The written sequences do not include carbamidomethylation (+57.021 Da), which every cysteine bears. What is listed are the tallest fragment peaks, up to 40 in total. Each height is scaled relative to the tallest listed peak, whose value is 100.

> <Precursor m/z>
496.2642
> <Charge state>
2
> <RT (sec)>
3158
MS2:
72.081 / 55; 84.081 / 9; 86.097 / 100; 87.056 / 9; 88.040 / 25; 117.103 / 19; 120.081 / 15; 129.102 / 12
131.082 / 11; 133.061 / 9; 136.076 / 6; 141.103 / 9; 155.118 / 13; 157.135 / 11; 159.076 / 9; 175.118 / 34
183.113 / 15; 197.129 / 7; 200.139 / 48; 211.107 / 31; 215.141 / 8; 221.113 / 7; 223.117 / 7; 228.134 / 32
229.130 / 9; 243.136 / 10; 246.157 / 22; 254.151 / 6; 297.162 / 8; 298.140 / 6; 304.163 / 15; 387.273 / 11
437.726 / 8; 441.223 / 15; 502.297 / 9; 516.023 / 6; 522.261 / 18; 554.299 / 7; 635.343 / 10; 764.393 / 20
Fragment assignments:
m/z 175.118: y1
m/z 246.157: y2
m/z 522.261: y4
m/z 635.343: y5
m/z 764.393: y6
m/z 228.134: b2
m/z 229.130: y2-NH3
m/z 437.726: y7-H2O 2+
m/z 211.107: b2-NH3
m/z 200.139: a2
m/z 72.081: imm(V)
m/z 86.097: imm(L/I)
m/z 120.081: imm(F)
Peptide: VQEIFEAR
Match confidence: 99%
Modifications: none
Molecular formula: C44H70N12O14
Monoisotopic mass: 990.5134 Da
Precursor error: +0.4 ppm
Matched intensity: 59%
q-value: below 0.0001
Protein match: DNA-directed RNA polymerase subunit beta' (rpoC, Q04IK7)
Position in protein: 957-964
Observed mass: 990.514 Da
Order not fixed by the main ion series: V1-Q2, F5-E6

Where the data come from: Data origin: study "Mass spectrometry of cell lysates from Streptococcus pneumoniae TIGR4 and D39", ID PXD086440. Organisms in this study: Streptococcus pneumoniae TIGR4 and Streptococcus pneumoniae D39. Sample conditions: strain: TIGR4; genotype: wild type; material: cell lysate; extract: size-exclusion fractions 4-5, >10 kDa, SDS-PAGE band. Proteins were cut into peptides with trypsin. Spectra were acquired on Q Exactive HF.